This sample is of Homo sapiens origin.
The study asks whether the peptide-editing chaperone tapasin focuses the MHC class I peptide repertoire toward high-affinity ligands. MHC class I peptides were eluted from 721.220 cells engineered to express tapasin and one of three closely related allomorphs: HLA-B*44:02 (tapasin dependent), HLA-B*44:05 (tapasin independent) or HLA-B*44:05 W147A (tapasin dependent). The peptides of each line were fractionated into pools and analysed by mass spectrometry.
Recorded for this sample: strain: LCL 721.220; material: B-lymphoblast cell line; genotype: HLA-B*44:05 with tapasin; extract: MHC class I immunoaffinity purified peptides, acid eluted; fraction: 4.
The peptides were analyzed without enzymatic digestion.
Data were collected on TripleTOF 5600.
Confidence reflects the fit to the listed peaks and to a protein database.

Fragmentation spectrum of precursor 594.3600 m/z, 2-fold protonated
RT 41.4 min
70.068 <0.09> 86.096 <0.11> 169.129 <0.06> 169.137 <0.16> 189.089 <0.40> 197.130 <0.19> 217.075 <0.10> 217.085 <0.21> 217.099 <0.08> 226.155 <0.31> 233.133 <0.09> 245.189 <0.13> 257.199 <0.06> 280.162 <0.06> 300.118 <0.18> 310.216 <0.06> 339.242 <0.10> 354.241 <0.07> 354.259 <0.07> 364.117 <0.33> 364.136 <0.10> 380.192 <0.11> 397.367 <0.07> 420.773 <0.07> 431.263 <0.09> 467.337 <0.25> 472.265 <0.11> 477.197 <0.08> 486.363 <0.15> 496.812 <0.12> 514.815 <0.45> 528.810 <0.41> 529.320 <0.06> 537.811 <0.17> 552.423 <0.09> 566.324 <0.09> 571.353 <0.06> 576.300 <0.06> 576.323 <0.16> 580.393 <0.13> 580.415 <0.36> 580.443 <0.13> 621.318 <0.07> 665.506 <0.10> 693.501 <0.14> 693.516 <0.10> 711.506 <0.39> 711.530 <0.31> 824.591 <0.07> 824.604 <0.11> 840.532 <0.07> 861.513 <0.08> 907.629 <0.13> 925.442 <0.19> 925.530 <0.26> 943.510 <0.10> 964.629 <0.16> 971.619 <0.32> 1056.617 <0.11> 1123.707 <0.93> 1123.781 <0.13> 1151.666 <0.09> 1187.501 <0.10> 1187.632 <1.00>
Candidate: SEM(ox)LPKKLLL, 99%
Mods: oxidation on M3; Elemental formula: C54H98N12O15S; Calculated mass: 1186.6995 Da; Error: +5.0 ppm; Cleavages seen: 6 of 9; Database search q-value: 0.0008; Protein match: Nibrin (NBN, O60934); Stretches of unproven order: S1-E2, P5-K6, K7-L8
Assignments: imm. P at 70.068, imm. L/I at 86.096, a2 at 189.089, b2 at 217.085, y2 at 245.189, b3-CH4SO at 300.118, b3 at 364.117, b8^2 at 472.265, b4 at 477.197, y4 at 486.363, b9^2 at 528.810, internal-PKKLL at 580.415, y6 at 711.506, y7 at 824.591, y8-CH4SO at 907.629, b8-H2O at 925.530, b8 at 943.510, y8 at 971.619, b9 at 1056.617